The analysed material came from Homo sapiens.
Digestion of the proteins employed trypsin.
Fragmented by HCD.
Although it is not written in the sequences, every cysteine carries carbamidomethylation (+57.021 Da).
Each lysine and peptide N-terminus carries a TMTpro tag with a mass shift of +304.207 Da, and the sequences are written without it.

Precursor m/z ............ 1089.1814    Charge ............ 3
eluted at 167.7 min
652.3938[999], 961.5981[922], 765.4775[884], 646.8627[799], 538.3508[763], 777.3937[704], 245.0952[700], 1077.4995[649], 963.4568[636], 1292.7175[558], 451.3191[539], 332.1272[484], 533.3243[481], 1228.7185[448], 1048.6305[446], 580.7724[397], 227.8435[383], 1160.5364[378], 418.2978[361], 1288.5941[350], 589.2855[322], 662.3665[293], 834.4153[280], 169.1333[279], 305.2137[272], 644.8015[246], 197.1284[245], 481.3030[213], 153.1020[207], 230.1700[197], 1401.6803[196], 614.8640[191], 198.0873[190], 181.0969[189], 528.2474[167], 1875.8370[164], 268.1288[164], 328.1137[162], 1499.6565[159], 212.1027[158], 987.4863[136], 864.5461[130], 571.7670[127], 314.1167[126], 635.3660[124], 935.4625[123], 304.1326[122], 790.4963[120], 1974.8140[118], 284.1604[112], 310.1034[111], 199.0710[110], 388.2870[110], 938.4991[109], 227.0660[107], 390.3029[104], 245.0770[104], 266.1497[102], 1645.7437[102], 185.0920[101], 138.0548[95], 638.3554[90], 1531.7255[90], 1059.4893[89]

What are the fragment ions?
451.32 is y(1) +K, 538.35 is y(2) +S, 652.39 is y(3) +N, 765.48 is y(4) +L, 864.55 is y(5) +V, 961.60 is y(6) +P, 481.30 is y(6)²⁺, 1048.63 is y(7) +S, 1292.72 is y(9) +PM(+15.99), 646.86 is y(9)²⁺, 418.30 is b(1) +I, 533.32 is b(2) +D, 662.37 is b(3) +E, 777.39 is b(4) +D, 834.42 is b(5) +G, 963.46 is b(6) +E, 1077.50 is b(7) +N, 1499.66 is b(10) +T(+79.97)QI, 635.37 is y(3)-NH3, 1228.72 is y(9)-CH4SO, 614.86 is y(9)-CH4SO²⁺, 638.36 is y(9)-NH3²⁺, 1059.49 is b(7)-H2O, 1160.54 is b(8)-H3PO4, 1288.59 is b(9)-H3PO4, 1401.68 is b(10)-H3PO4, 1645.74 is b(12)-H3PO4, 1875.84 is b(14)-H3PO4, 390.30 is a(1), 935.46 is a(6), 169.13 is internal PV-CO, 185.09 is internal SP, 197.13 is internal PV, 227.07 is internal DE-H2O, 245.08 is internal DE, 245.10 is internal PM(+15.99), 266.15 is internal SPV-H2O, 284.16 is internal SPV, 314.12 is internal PM(+15.99)S-H2O, 332.13 is internal PM(+15.99)S, 528.25 is internal PM(+15.99)SPV, 305.21 is whole tag

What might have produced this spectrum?
IDEDGENT(+79.97)QIEDTEPM(+15.99)SPVLNSK (prob. 99%)

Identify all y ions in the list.
y1, y2, y3, y4, y5, y6, y7 and y9.

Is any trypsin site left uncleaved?
None.